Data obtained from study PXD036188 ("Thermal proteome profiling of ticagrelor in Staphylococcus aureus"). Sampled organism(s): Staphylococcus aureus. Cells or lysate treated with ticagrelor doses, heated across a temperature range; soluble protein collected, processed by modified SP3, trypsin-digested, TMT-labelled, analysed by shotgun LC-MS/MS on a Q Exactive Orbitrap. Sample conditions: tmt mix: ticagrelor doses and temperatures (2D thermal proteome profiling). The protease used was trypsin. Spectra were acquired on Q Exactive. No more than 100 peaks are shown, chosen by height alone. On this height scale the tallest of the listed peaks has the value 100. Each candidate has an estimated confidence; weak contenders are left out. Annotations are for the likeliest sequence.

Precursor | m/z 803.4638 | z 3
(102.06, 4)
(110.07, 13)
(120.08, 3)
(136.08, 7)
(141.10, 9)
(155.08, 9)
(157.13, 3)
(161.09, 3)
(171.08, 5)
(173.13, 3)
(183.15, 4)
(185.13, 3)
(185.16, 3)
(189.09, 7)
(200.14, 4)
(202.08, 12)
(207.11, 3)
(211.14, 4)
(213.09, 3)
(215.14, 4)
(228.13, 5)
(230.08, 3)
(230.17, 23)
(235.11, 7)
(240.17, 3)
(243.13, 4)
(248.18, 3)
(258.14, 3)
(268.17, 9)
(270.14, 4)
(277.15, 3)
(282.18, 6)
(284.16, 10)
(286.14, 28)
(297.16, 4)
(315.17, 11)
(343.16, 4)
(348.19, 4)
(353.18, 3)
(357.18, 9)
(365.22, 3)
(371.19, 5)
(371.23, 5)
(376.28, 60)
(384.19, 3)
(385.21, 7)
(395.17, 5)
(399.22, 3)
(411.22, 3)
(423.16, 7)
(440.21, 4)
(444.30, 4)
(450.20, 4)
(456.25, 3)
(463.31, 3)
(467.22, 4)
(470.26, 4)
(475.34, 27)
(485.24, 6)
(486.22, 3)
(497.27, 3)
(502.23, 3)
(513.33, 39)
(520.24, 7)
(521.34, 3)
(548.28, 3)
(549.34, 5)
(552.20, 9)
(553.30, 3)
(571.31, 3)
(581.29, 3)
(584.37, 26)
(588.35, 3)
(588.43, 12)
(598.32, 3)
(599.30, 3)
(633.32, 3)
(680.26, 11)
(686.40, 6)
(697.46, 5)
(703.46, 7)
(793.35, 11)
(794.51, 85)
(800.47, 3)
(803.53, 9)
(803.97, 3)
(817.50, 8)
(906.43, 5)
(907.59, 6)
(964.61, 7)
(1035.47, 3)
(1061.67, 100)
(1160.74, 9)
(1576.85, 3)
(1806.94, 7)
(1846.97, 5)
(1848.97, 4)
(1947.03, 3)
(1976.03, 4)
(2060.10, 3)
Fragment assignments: y1+ at 376.28; y2+ at 513.33; y3+ at 584.37; y4+ at 697.46; y5+ at 794.51; y6+ at 907.59; y7+ at 964.61; y8+ at 1061.67; y9+ at 1160.74; b2+ at 189.09; b2-H2O+ at 171.08; b3-H2O+ at 284.16; b4-H2O+ at 371.19; b5-H2O+ at 485.24; b5-NH3+ at 486.22; b6-H2O+ at 598.32; b6-NH3+ at 599.30; a2+ at 161.09; internal PG at 155.08; internal AI-CO at 157.13; internal LP-CO at 183.15; internal AI at 185.13; internal NI-CO at 200.14; internal SN at 202.08; internal YA-CO at 207.11; internal LP at 211.14; internal NI at 228.13; internal YA at 235.11; internal PGL at 268.17; internal IY at 277.15; internal PLA at 282.18; internal IGD at 286.14; internal ISN-H2O at 297.16; internal ISN at 315.17; internal IYA at 348.19; internal AIGD at 357.18; internal PGLP at 365.22; internal GDIV at 385.21; internal IGDI at 399.22; internal PGLPLA at 549.34; H immonium at 110.07; Y immonium at 136.08; whole tag at 230.17
Possible identities:
  TSISNIYAIGDIVPGLPLAHK[TMT6plex], probability 99%
Mods: a TMT 6/10/11-plex tag on K21; Chemical formula: C108[13C]4H183N26[15N]O31; Calculated monoisotopic mass: 2407.3678 Da; Error: +0.7 ppm; Matched intensity: 67%; Bond coverage: 10 of 20